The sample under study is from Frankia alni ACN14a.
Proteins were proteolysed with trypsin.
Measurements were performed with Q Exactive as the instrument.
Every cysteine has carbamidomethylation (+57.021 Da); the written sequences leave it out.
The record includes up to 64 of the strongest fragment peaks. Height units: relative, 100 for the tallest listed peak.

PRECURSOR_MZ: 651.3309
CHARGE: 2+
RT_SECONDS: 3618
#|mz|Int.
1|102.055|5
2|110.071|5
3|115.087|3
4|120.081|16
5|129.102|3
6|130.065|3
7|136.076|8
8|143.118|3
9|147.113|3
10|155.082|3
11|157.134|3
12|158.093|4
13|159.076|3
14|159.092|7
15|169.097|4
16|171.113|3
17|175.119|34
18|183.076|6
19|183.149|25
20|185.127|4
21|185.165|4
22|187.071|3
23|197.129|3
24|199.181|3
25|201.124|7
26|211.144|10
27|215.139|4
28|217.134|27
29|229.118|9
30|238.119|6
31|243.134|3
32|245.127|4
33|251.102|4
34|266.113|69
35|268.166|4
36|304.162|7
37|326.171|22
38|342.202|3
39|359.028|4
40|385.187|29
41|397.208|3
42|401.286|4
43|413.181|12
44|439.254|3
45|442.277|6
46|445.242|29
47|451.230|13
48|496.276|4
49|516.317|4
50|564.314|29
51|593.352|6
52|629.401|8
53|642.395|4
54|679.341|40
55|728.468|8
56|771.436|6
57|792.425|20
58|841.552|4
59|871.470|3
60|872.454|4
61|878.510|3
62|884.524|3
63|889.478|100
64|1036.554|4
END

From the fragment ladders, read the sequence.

The precursor appears at m/z 651.3309 with charge 2+; its neutral mass is 1300.647 Da.

Starting from water plus a proton (19.018), the y series reads from the C-terminus:
y1 175.119: +156.101 = R
y2 304.162: +129.043 = E
y3 451.230: +147.068 = F
y4 564.314: +113.084 = L/I
y5 679.341: +115.027 = D
y6 792.425: +113.084 = L/I
y7 889.478: +97.053 = P
y8 1036.554: +147.076 = F
Gap from the last y ion to MH+: 265.10 = a gap consistent with H + Q

b series, reading in from the N-terminus, initial value a proton (1.007):
b ion 266.113: +265.106 = a gap consistent with H + Q
b ion 413.181: +147.068 = F

These singly charged ions give only part of the sequence: <265.106>FPLDLFER. Each L may be isoleucine.

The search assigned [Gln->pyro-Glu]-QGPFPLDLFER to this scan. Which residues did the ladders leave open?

265.106: [Gln->pyro-Glu]-QGP, 265.106 by calculation
The whole peptide comes to 1300.645 Da, against 1300.647 measured.

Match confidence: 99%
Peak assignments: y7 (889.478), b3 (266.113), y5 (679.341), y1 (175.119), y7++ (445.242), a4 (385.187), y4 (564.314), int. PF-CO (217.134), int. PL-CO (183.149), int. PLD (326.171), y6 (792.425), immonium F (120.081), y3 (451.230), b4 (413.181), int. PL (211.144), int. LD (229.118), int. LD-CO (201.124), y2 (304.162), a3 (238.119), immonium E (102.055), y8 (1036.554), y7-NH3 (872.454), int. PF (245.127), y1-NH3 (158.093), y7-H2O (871.470), int. PLDL (439.254), int. GP (155.082), int. LDL (342.202)